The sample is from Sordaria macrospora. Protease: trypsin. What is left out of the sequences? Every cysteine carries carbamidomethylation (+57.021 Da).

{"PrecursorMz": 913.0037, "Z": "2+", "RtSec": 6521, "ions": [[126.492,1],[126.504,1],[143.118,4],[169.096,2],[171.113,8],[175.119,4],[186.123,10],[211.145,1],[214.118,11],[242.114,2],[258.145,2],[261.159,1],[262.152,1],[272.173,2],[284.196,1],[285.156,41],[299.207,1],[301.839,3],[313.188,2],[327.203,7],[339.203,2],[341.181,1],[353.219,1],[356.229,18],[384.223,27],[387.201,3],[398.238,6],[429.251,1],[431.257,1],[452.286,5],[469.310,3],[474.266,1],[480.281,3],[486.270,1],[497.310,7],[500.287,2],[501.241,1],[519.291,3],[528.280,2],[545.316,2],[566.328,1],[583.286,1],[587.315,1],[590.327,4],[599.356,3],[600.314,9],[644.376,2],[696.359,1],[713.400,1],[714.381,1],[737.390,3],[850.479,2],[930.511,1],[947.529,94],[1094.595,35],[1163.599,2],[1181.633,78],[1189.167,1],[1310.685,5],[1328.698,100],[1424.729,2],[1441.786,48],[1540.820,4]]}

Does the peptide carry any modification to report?
No modification to report.

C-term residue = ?
It is arginine (R).

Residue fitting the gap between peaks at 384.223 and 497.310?
The interval measures 113.087 and matches leucine or isoleucine (L/I), residue mass 113.084.

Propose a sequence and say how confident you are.
AVNVLFSFPLFASAVSR
Probability correct: 99%

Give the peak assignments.
143.118: a2
171.113: b2
175.119: y1
186.123: VN-CO internal
211.145: PL internal
214.118: VN internal
258.145: SAV internal
261.159: LF internal
262.152: y2
285.156: b3
313.188: VNV internal
327.203: NVL internal
356.229: a4
384.223: b4
429.251: PLFA internal
469.310: a5
474.266: y9++
480.281: b5-NH3
497.310: b5
519.291: y5
587.315: PLFASA internal
590.327: y6
644.376: b6
713.400: b7-H2O
714.381: b7-NH3
737.390: y7
850.479: y8
930.511: y9-NH3
947.529: y9
1094.595: y10
1181.633: y11
1310.685: y12-H2O
1328.698: y12
1441.786: y13

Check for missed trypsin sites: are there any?
The peptide contains none.

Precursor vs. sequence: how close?
We calculate m/z 913.0040, so the error is -0.3 ppm.

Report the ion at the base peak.
The annotation at m/z 1328.698 is y12, which stands for the last 12 residues (FSFPLFASAVSR), charge 1+.